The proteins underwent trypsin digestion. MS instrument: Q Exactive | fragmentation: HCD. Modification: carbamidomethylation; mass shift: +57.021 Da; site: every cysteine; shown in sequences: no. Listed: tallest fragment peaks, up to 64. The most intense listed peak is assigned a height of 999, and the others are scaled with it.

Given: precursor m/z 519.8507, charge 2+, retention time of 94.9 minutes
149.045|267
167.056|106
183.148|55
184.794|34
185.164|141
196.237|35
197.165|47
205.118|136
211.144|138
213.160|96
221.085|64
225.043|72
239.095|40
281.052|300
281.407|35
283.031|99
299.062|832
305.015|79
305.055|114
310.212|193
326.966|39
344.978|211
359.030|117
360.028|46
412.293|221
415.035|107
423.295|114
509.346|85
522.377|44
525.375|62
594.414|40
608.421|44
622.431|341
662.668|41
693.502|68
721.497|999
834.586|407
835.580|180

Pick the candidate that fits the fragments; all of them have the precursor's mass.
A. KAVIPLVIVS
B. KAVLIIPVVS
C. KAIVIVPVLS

A
b and y ions matched in the spectrum: 6 for A, 4 for B and 3 for C.

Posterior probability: 99%
Ion assignments:
ion	m/z
y2	205.118
b4	412.293
b5	509.346
b6	622.431
b7	721.497
b8	834.586
a7	693.502
VIP internal	310.212
VIPL internal	423.295